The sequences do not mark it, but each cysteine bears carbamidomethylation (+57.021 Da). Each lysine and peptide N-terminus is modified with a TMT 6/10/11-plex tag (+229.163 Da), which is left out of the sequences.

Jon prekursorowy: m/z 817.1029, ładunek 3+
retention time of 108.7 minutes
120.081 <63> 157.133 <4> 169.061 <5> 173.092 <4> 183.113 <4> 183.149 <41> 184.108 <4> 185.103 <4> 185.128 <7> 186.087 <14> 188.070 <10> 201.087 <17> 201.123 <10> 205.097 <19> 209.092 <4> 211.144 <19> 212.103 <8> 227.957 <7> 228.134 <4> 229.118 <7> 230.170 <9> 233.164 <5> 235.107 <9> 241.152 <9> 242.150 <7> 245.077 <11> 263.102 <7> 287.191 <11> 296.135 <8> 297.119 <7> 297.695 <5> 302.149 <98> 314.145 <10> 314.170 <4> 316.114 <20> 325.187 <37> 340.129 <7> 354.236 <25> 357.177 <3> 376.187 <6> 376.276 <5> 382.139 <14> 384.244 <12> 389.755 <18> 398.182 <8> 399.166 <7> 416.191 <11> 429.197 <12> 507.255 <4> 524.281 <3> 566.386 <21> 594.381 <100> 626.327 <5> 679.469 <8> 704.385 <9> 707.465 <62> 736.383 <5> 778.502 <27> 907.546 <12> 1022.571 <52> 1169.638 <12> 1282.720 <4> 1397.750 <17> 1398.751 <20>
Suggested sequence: GPPILAEDFLDIQGQPINPW
P(correct): 99%
Runners-up: n/a
Modified residues: only the fixed ones
Mass error: -1.0 ppm
Matched intensity: 84%
Specificity: one end was not made by the enzyme
Annotation:
120.081	immonium F
157.133	int. LA-CO
173.092	int. AE-CO
183.149	int. PI-CO
184.108	int. NP-CO
185.128	int. LA
186.087	int. QG
201.087	int. AE
201.123	int. LD-CO
205.097	y(1)+
211.144	int. PI
212.103	int. NP
228.134	int. IN
229.118	int. LD
230.170	tag ion
235.107	int. DF-CO
242.150	int. IQ
245.077	int. ED
263.102	int. DF
287.191	b(1)+
302.149	y(2)+
314.145	int. QGQ
314.170	int. LAE
316.114	int. AED
325.187	int. PIN
357.177	int. DIQ
376.187	int. DFL
384.244	b(2)+
398.182	y(3)-H2O+
399.166	y(3)-NH3+
416.191	y(3)+
429.197	int. LAED
566.386	a(4)+
594.381	b(4)+
626.327	y(5)+
679.469	a(5)+
707.465	b(5)+
778.502	b(6)+
907.546	b(7)+
1022.571	b(8)+
1169.638	b(9)+
1282.720	b(10)+
1397.750	b(11)+
1398.751	b(11)+ iso1

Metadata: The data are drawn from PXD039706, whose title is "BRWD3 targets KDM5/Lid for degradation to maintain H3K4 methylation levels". Species sampled: Drosophila melanogaster. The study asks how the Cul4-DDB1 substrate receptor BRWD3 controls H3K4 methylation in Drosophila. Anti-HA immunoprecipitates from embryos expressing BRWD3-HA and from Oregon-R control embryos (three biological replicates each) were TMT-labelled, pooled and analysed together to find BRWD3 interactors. Sample details: material: embryos; time: 18-24 h after egg laying; extract: anti-HA immunoprecipitation; mixed conditions: BRWD3-HA IP and Oregon-R control IP, 3 replicates each. Protein digestion was performed with trypsin. Spectra were acquired by HCD fragmentation; the instrument was Orbitrap Fusion.